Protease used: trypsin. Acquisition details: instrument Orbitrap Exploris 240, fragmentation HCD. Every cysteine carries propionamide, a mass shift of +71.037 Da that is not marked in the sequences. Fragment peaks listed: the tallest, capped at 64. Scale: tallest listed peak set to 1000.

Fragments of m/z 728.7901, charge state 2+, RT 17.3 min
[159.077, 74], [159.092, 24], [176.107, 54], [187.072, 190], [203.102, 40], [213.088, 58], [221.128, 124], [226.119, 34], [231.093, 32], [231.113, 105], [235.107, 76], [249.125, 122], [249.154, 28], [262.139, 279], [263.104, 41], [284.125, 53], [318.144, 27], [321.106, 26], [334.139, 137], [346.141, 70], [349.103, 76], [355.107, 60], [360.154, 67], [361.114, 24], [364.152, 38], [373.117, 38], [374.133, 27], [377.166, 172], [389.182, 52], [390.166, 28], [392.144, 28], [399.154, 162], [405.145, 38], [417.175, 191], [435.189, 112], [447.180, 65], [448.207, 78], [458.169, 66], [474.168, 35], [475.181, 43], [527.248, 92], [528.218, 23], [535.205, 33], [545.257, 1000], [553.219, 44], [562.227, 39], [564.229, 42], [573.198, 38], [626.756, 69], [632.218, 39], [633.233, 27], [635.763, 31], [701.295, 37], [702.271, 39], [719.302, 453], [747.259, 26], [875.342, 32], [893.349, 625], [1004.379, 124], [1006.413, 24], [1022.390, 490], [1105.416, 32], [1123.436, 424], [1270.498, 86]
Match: ADFTECCPADDK
Posterior probability: 0.99
Other contenders: nothing close
Theoretical neutral mass: 1455.5646 Da; Precursor mass error: +0.7 ppm; Explained intensity: 86%; Residues the ladder does not order: A1-D2, D11-K12
Annotated peaks: 545.257: y5; 893.349: y7; 1022.390: y8; 719.302: y6; 1123.436: y9; 262.139: y2; 417.175: b4-H2O; 187.072: b2; 377.166: y3; 399.154: int(PADD); 334.139: b3; 1004.379: y8-H2O; 221.128: int(FT-CO); 249.125: int(FT); 435.189: b4; 231.113: int(FT-H2O); 527.248: y5-H2O; 1270.498: y10; 448.207: y4; 235.107: int(DF-CO); 159.077: a2; 346.141: int(DFT-H2O); 626.756: y10-H2O 2+; 360.154: y6 2+; 458.169: int(CPAD); 447.180: y7 2+; 284.125: int(PAD); 553.219: y9-H2O 2+; 564.229: b5; 263.104: int(DF); 562.227: y9 2+; 702.271: y6-NH3; 364.152: int(DFT); 405.145: int(TEC); 701.295: y6-H2O; 1105.416: y9-H2O; 875.342: y7-H2O; 635.763: y10 2+